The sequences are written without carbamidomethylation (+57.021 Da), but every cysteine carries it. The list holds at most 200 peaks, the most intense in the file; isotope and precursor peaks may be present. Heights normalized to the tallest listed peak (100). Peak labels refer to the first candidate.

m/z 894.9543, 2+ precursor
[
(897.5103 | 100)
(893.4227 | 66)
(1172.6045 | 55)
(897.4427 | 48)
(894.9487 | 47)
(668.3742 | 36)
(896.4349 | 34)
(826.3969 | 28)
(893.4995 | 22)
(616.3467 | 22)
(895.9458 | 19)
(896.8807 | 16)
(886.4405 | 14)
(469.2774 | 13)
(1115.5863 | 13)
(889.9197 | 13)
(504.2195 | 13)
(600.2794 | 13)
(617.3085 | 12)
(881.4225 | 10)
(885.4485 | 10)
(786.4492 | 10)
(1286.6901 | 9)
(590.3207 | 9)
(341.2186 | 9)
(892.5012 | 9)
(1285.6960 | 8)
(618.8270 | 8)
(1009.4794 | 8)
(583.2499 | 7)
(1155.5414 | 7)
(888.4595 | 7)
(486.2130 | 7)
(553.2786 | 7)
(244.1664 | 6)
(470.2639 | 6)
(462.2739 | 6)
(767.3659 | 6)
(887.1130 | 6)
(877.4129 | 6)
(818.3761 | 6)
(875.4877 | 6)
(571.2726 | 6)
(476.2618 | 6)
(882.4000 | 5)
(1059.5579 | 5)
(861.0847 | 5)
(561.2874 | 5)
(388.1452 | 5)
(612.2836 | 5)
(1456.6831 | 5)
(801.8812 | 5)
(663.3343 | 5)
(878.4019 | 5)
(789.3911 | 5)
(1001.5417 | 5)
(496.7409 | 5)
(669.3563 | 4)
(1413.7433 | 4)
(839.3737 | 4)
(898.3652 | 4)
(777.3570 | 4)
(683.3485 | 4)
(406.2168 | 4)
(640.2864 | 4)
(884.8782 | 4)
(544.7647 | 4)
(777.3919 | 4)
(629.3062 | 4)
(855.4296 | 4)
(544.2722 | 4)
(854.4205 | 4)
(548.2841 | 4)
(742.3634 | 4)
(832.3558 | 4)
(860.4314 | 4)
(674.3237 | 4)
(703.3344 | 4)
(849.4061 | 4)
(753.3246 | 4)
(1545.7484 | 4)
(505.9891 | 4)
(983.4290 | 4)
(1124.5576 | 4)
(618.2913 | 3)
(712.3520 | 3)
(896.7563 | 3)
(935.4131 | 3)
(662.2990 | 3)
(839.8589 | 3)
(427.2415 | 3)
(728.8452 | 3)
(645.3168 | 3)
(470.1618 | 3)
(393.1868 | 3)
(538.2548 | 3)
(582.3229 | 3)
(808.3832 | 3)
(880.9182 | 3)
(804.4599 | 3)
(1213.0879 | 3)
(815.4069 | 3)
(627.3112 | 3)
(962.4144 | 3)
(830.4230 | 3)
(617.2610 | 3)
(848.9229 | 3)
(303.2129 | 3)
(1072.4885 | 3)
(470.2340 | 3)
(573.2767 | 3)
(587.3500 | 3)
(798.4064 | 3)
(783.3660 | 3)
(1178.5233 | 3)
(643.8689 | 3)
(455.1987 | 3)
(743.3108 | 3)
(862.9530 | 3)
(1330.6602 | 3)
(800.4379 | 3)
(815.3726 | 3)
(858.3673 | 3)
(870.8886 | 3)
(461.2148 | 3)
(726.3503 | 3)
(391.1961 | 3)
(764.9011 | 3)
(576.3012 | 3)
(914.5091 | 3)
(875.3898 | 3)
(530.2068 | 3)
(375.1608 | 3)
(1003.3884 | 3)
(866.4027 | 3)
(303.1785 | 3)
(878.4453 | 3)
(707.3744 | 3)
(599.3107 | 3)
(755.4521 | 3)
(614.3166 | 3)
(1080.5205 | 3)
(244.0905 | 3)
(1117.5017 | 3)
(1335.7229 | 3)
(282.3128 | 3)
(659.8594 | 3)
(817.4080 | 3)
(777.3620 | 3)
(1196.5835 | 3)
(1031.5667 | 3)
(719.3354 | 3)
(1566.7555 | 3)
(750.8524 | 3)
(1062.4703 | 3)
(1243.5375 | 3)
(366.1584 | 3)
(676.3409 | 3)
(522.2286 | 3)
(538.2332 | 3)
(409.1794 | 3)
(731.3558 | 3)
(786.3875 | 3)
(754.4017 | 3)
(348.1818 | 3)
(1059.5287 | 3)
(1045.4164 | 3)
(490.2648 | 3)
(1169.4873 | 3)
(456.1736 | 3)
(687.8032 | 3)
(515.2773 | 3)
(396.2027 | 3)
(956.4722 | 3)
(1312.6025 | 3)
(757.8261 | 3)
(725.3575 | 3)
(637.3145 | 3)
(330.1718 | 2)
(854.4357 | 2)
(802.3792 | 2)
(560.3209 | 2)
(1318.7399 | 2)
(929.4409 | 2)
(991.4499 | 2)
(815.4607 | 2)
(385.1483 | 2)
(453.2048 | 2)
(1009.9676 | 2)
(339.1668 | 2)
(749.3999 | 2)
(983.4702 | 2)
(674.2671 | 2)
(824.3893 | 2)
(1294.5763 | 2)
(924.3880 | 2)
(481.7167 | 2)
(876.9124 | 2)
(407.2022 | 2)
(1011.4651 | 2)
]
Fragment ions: y2 (244.1664) | y4 (469.2774) | NNQI internal (470.2340) | b4-18 (486.2130) | b4 (504.2195) | y5-17 (599.3107) | b5-17 (600.2794) | y5 (616.3467) | b5 (617.3085) | b6 (674.3237) | y14^2+ (707.3744) | b7 (731.3558) | y7 (786.4492) | b9-17 (858.3673) | b9 (875.3898) | p-17^2+ (886.4405) | y8 (914.5091) | y9 (1001.5417) | y11 (1115.5863) | b12-18 (1155.5414) | y12 (1172.6045) | y13 (1285.6960) | y13 iso1 (1286.6901) | y14 (1413.7433) | b15 (1545.7484)
Proposed peptides: {"FNNQIGGGSQGIFPQPK": "99%"}
PTMs: none; Theoretical neutral mass: 1787.8955 Da; Mass error: -0.8 ppm; Intensity explained: 19%; Bonds covered: 11 of 16; Order not shown by the fragments: F1-N3, G11-I12, P14-Q15, P16-K17

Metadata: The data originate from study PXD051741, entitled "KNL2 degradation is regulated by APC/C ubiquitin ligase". The sample is from Arabidopsis thaliana. Conditions of this sample: extract: IgG bead affinity purification, in-gel tryptic digest. Proteins were digested with trypsin. Spectra from maXis.